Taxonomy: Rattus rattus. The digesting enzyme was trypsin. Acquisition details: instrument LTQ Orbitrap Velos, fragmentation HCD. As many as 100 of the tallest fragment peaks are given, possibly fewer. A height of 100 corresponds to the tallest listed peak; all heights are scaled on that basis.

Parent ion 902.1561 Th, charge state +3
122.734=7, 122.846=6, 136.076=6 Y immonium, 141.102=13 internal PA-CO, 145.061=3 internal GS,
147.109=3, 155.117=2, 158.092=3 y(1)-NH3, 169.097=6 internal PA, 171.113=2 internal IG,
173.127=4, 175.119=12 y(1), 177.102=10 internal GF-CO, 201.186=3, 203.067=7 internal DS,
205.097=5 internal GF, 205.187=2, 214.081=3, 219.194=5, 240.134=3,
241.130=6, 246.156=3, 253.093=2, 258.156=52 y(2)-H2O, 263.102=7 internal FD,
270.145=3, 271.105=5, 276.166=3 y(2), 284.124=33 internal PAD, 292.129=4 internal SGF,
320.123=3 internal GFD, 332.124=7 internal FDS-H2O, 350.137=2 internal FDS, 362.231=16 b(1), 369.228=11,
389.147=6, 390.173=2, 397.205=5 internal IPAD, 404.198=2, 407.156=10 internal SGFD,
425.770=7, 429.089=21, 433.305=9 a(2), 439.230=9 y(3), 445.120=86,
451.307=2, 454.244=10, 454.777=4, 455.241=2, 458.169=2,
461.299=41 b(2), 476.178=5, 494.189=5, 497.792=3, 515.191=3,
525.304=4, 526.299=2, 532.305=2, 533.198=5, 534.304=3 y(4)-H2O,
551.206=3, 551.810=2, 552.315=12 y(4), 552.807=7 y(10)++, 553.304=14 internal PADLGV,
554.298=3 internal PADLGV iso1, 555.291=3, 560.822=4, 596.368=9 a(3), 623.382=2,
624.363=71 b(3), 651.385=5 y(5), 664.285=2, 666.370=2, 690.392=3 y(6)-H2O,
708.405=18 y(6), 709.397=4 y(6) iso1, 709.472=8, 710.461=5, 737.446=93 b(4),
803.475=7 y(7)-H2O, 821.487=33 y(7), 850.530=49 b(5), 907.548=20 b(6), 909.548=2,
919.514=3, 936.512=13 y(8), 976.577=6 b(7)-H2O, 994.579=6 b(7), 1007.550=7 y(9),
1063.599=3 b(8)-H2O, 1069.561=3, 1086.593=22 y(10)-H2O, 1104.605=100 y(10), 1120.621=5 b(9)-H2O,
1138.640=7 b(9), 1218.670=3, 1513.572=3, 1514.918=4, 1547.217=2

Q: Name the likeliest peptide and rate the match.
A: (itraq8)-GVYIIGSSGFDSIPADLGVLYTR, probability 0.99

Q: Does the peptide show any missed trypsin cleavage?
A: No missed cleavages.